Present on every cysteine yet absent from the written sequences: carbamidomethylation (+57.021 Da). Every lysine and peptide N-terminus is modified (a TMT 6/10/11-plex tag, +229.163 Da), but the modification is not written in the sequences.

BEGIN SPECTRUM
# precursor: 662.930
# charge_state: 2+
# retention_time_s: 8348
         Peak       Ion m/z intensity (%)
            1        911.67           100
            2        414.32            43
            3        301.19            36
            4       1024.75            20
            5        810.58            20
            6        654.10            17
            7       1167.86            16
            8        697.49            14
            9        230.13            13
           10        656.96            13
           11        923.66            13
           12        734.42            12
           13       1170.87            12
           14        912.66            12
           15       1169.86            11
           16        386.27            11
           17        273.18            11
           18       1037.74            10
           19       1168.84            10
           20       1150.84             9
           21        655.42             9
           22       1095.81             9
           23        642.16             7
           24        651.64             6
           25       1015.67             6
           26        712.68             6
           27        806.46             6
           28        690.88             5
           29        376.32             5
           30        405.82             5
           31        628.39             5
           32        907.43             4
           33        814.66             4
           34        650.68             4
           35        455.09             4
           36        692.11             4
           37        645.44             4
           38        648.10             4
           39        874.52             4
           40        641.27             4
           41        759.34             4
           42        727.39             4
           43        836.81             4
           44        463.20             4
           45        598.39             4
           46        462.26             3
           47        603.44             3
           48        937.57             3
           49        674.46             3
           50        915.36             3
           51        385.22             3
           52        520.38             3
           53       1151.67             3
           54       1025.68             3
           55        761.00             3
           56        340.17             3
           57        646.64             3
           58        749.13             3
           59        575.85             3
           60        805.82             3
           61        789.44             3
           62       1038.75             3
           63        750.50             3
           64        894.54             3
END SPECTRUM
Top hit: ALPSVLINIR, 99%
Calculated monoisotopic mass: 1323.8441 Da; Cleavages seen: 9 of 9; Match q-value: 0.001; Protein match: Basement membrane-specific heparan sulfate proteoglycan core protein (HSPG2, P98160); Protein's organism: Homo sapiens; Neutral mass: 1323.845 Da
What each peak is: 628.39 (y_5+), 814.66 (y_7+), 911.67 (y_8+), 1024.75 (y_9+), 301.19 (b_1+), 414.32 (b_2+), 598.39 (b_4+), 697.49 (b_5+), 810.58 (b_6+), 923.66 (b_7+), 1037.74 (b_8+), 1150.84 (b_9+), 385.22 (y_3-NH3+), 894.54 (y_8-NH3+), 273.18 (a_1+), 386.27 (a_2+), 654.10 (precursor-H2O++), 912.66 (y_8+ isotope), 1025.68 (y_9+ isotope), 1038.75 (b_8+ isotope), 1151.67 (b_9+ isotope)

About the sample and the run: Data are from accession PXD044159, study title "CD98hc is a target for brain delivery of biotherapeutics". The sample is from Homo sapiens. Protein cleavage by trypsin. Acquisition: CID on Orbitrap Fusion. MS2 resolution: low (0.5 m/z tolerance).